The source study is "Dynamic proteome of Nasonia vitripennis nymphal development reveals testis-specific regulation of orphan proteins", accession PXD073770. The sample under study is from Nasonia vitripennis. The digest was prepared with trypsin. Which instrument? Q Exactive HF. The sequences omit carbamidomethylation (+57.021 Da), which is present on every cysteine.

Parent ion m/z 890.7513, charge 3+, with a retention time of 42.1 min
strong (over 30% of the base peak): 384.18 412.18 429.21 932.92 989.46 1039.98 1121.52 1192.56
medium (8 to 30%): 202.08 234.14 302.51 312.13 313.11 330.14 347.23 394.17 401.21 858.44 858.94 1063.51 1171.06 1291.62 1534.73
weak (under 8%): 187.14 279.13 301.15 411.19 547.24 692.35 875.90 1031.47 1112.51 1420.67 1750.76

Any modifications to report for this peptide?
None to report.

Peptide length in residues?
24 amino acid residues.

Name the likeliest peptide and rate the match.
1. GASNVYTINSENEVEENKETDISK - 99%

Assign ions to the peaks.
* 1121.52 = y19 2+
* 932.92 = y16 2+
* 1039.98 = y18 2+
* 412.18 = b5-NH3
* 429.21 = b5
* 989.46 = y17 2+
* 1192.56 = y10
* 234.14 = y2
* 202.08 = SN internal
* 347.23 = y3
* 401.21 = a5
* 312.13 = b4-H2O
* 330.14 = b4
* 313.11 = b4-NH3
* 1291.62 = y11
* 1171.06 = y20 2+
* 1063.51 = y9
* 1534.73 = y13
* 1112.51 = y19-H2O 2+
* 875.90 = y15 2+
* 692.35 = y6
* 411.19 = b5-H2O
* 1031.47 = y18-NH3 2+
* 1420.67 = y12
* 301.15 = SNV internal

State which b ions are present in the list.
b4 and b5.

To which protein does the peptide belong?
EF-hand domain-containing protein (A0A7M7HE30), residues 157 to 180 (shared; other genes: 1).